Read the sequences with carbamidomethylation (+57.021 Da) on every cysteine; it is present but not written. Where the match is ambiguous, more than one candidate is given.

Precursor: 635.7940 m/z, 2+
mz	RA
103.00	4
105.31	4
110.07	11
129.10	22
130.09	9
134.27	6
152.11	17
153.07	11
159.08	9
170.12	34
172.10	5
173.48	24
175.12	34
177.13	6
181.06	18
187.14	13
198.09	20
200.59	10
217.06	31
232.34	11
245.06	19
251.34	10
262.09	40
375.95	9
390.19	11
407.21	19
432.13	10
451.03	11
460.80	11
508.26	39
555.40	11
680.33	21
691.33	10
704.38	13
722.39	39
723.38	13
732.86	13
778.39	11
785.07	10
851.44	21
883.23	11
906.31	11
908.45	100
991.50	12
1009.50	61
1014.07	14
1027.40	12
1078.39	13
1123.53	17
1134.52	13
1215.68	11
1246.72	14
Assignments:
| m/z | ion |
|---|---|
| 175.12 | y1 |
| 407.21 | y3 |
| 508.26 | y4 |
| 722.39 | y5 |
| 908.45 | y7 |
| 1009.50 | y8 |
| 262.09 | b2 |
| 390.19 | y3-NH3 |
| 704.38 | y5-H2O |
| 991.50 | y8-H2O |
| 198.09 | b2-CH4SO |
| 245.06 | b2-NH3 |
| 159.08 | internal TG |
Candidates, best first:
1. M[+15.9949]NTGEK[+86.0368]TTMR (good)
Share of listed intensity explained: 45%
Cleavages seen: 6 of 9
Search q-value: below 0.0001
Measured neutral mass: 1269.573 Da

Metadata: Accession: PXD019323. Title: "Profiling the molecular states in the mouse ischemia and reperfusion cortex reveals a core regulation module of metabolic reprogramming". The specimen is from Mus musculus. Digest: trypsin. Mass spectrometer Q Exactive Plus, fragmentation HCD.